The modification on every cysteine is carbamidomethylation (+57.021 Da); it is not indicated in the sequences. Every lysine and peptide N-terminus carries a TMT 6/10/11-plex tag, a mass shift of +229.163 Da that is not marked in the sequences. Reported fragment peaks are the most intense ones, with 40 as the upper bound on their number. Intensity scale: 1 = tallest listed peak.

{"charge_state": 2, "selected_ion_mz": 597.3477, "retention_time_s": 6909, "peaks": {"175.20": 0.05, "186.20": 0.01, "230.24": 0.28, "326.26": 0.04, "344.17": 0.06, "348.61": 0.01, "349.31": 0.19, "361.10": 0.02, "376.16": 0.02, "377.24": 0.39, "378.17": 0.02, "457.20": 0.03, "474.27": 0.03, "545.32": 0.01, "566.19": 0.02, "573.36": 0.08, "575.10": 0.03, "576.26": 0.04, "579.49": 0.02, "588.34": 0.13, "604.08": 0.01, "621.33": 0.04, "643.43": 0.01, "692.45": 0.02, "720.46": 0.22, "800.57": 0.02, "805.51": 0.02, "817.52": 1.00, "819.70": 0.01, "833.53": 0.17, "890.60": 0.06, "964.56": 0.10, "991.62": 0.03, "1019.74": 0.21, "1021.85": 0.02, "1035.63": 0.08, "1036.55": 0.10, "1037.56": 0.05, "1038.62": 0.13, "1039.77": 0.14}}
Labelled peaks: [(175.20, "y1"), (621.33, "y5"), (817.52, "y7"), (377.24, "b1"), (573.36, "b3"), (833.53, "b5"), (890.60, "b6"), (1019.74, "b7"), (344.17, "y3-NH3"), (349.31, "a1"), (692.45, "a4"), (991.62, "a7"), (720.46, "y6 or b4"), (588.34, "p-H2O(2+)"), (378.17, "b1 M+1")]
Candidate: FPVFIGER
Conf.: very strong, 99%
Mods: only the fixed ones
Monoisotopic mass: 1192.6807 Da
Bonds covered: 5 of 7
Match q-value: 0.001
Source protein: DNA ligase (PAPYR_9787, A0ABQ8U7K5)
Organism: Paratrimastix pyriformis
Precursor neutral mass: 1192.681 Da
Stretches of unproven order: P2-V3, F4-I5

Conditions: Sample source (organism): Paratrimastix pyriformis. Sample conditions: material: cells; tmt channels: differential centrifugation subcellular fractions (LOPIT). Proteolysis: trypsin. Instrument: Orbitrap Fusion; fragmentation: CID. Expect fragment mass errors of up to 0.5 m/z.